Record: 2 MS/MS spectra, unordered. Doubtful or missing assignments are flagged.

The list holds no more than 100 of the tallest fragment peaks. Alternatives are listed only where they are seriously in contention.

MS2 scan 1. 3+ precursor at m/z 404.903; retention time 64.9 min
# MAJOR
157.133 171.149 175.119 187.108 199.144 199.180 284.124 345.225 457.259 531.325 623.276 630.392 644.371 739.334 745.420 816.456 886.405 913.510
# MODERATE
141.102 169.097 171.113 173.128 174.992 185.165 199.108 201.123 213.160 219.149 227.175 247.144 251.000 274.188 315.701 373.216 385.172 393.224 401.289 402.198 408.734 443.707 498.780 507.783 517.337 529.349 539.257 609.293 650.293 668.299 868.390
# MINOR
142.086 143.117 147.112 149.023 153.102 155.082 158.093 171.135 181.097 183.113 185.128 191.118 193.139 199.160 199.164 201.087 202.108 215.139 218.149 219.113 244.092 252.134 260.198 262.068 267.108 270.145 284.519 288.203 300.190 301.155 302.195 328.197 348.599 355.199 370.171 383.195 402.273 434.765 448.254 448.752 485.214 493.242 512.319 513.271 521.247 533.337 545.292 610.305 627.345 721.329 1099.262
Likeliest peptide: VVTPADVK[Carboxymethyl]AVR
Match probability: 0.75
Matched peaks: y(8)++ = 457.259 | y(7) = 816.456 | a(2) = 171.149 | y(6) = 745.420 | y(4) = 531.325 | y(5) = 630.392 | y(3) = 345.225 | PAD internal = 284.124 | y(1) = 175.119 | b(2) = 199.144 | y(8) = 913.510 | VT-CO internal = 173.128 | AV internal = 171.113 | VT internal = 201.123 | PA internal = 169.097 | y(5)++ = 315.701 | TP internal = 199.108 | PA-CO internal = 141.102 | y(9)++ = 507.783 | TPAD internal = 385.172 | y(7)++ = 408.734 | y(2) = 274.188 | y(6)++ = 373.216 | y(9)-H2O++ = 498.780 | PADV internal = 383.195 | TPA internal = 270.145 | TPA-H2O internal = 252.134 | TP-H2O internal = 181.097 | b(3) = 300.190 | y(8)-H2O++ isotope = 448.752 | y(1)-NH3 = 158.093 | y(8)-H2O++ = 448.254 | y(3)-NH3 = 328.197 | AV-CO internal = 143.117 | VT-H2O internal = 183.113

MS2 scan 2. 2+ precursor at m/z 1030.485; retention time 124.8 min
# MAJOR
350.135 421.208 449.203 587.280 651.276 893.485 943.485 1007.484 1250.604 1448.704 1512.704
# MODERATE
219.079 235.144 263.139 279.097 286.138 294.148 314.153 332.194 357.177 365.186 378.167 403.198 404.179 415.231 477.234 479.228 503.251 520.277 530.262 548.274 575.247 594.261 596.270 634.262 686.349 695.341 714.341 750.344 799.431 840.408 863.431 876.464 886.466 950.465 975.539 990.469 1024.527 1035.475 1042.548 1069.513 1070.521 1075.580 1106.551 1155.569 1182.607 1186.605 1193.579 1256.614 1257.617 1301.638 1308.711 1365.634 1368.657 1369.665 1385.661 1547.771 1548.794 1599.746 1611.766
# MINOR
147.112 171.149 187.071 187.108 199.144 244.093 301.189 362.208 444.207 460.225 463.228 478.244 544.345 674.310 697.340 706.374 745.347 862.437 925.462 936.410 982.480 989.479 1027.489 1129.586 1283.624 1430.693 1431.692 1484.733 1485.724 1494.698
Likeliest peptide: ADYVVFN[Deamidated]GSVGSLVGDNAM[Oxidation]K
Match probability: 0.99
Matched peaks: b(3) = 350.135 | b(4) = 449.203 | y(6) = 651.276 | y(10) = 1007.484 | y(15) = 1512.704 | y(6)-CH4SO = 587.280 | y(10)-CH4SO = 943.485 | b(15)-H2O = 1448.704 | y(13) = 1250.604 | a(4) = 421.208 | y(14) = 1365.634 | b(5) = 548.274 | y(7) = 750.344 | y(4) = 479.228 | y(13)-CH4SO = 1186.605 | y(14)-CH4SO = 1301.638 | y(16) = 1611.766 | YV-CO internal = 235.144 | YV internal = 263.139 | y(11) = 1106.551 | y(7)-CH4SO = 686.349 | y(16)-CH4SO = 1547.771 | y(8) = 863.431 | DYV internal = 378.167 | y(4)-CH4SO = 415.231 | a(5) = 520.277 | y(2) = 294.148 | y(12) = 1193.579 | y(9) = 950.465 | y(11)-CH4SO = 1042.548 | b(5)-H2O = 530.262 | y(9)-CH4SO = 886.466 | DYVV internal = 477.234 | y(5) = 594.261 | b(6) = 695.341 | DY internal = 279.097 | y(8)-CH4SO = 799.431 | y(3) = 365.186 | b(10)-H2O = 1035.475 | AM[Oxidation] internal = 219.079 | b(2) = 187.071 | VV internal = 199.144 | y(15)-H2O = 1494.698 | y(12)-CH4SO = 1129.586 | y(1) = 147.112 | SV internal = 187.108 | b(9)-H2O = 936.410 | y(3)-CH4SO = 301.189 | y(10)-H2O = 989.479 | YVV internal = 362.208 | y(14)-H2O++ = 674.310 | VV-CO internal = 171.149

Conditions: Peptides were produced with trypsin as the protease. How were the ions fragmented? By HCD.